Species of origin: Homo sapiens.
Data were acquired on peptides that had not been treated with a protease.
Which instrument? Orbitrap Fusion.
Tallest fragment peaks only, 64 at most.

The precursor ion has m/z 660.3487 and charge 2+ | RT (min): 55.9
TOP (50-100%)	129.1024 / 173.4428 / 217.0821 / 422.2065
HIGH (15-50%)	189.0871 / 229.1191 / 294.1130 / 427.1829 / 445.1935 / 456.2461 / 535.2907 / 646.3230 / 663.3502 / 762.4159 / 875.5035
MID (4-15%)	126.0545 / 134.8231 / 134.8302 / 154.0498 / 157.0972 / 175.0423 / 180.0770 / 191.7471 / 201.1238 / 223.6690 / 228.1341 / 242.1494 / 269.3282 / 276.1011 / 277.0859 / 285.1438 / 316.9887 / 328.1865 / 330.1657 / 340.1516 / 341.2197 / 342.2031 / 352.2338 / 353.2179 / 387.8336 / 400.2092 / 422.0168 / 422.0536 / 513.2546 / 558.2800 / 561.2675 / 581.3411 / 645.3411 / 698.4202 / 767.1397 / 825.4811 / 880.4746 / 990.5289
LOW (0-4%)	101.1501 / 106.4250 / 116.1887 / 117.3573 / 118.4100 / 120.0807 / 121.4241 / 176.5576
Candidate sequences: {"SEIDLVQIKQM(+15.99)": 0.99}
Theoretical neutral mass: 1318.6803 Da; Precursor mass error: +2.0 ppm; Share of listed intensity explained: 68%; Bonds covered: 8 of 10; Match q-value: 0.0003; Precursor neutral mass: 1318.683 Da; Residues whose order the peaks leave open: S1-E2, Q10-M11
Interpreted peaks: a2 = 189.0871, int(ID-28) = 201.1238, b2 = 217.0821, int(VQ) = 228.1341, int(ID) = 229.1191, int(QI) = 242.1494, y2-18 = 276.1011, y2-17 = 277.0859, y2 = 294.1130, int(DLV) = 328.1865, b3 = 330.1657, int(LVQ) = 341.2197, int(IDL) = 342.2031, y3 = 422.2065, b4-18 = 427.1829, b4 = 445.1935, int(DLVQ) = 456.2461, y4 = 535.2907, b5 = 558.2800, y5-17 = 646.3230, y5 = 663.3502, y6-64 = 698.4202, y6 = 762.4159, y7 = 875.5035, b8-18 = 880.4746, y8 = 990.5289